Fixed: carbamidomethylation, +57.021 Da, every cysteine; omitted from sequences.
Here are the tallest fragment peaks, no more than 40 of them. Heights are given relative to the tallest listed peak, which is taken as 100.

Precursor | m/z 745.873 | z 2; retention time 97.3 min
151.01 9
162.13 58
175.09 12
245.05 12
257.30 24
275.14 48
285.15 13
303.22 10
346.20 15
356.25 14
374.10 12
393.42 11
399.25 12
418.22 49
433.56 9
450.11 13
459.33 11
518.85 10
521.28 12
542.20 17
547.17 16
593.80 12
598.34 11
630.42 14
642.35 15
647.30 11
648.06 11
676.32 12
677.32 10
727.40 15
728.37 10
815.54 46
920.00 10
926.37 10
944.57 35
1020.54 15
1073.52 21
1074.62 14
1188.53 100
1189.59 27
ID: [+42.0106]-FLDEEAPSTIQAK (80%)
Ions assigned: 1188.53 (y11+), 162.13 (a1+), 418.22 (b3+), 275.14 (a2+), 815.54 (y8+), 944.57 (y9+), 1189.59 (y11+ M+1), 1073.52 (y10+), 547.17 (b4+), 346.20 (y3+), 642.35 (y12-H2O++), 727.40 (y7-NH3+), 1074.62 (y10+ M+1), 630.42 (y6-NH3+), 285.15 (b2-H2O+), 399.25 (y8-H2O++), 676.32 (b5+), 459.33 (y4+), 647.30 (y6+), 303.22 (b2+)

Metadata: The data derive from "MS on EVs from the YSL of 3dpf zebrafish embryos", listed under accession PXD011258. The origin of the sample is Danio rerio. Recorded for this sample: material: extracellular vesicles. The peptides result from digestion with trypsin. Instrument: LTQ Orbitrap (fragmentation by HCD). MS2 resolution: low (0.5 m/z tolerance).